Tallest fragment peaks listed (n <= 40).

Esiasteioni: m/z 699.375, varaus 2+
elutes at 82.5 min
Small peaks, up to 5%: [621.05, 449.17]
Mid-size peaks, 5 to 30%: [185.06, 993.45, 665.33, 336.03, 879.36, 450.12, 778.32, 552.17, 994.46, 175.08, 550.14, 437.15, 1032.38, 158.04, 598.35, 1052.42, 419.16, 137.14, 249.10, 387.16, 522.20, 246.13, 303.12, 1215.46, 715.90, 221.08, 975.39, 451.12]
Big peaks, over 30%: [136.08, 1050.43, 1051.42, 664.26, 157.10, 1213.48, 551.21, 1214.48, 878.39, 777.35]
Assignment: ALYGDTLITGFAR
Match confidence: very strong, 99%
Close rivals: none
PTMs: none; Formula: C64H100N16O19; Explained intensity: 82%; Bond coverage: 10 of 12; Neutral mass: 1396.735 Da
Peak labels: imm. Y at 136.08; a2+ at 157.10; y1+ at 175.08; b2+ at 185.06; y2+ at 246.13; b4-H2O+ at 387.16; y4+ at 450.12; y4+ iso1 at 451.12; y5+ at 551.21; y5+ iso1 at 552.17; y11-H2O++ at 598.35; b6+ at 621.05; y6+ at 664.26; y6+ iso1 at 665.33; y7+ at 777.35; y7+ iso1 at 778.32; y8+ at 878.39; y8+ iso1 at 879.36; y9-H2O+ at 975.39; y9+ at 993.45; y9+ iso1 at 994.46; y10-H2O+ at 1032.38; y10+ at 1050.43; y11+ at 1213.48; y11+ iso1 at 1214.48

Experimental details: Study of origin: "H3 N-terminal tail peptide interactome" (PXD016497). Sample organism: Xenopus laevis. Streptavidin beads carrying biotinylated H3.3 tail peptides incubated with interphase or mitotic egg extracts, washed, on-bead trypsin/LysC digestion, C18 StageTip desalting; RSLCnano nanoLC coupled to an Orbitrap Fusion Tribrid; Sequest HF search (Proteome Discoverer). Experimental condition: material: egg extract; extract: biotinylated H3.3 N-terminal tail peptide pull-down, streptavidin beads. The protease used was trypsin. Peptides were fragmented with HCD. Expect fragment mass errors of up to 0.5 m/z.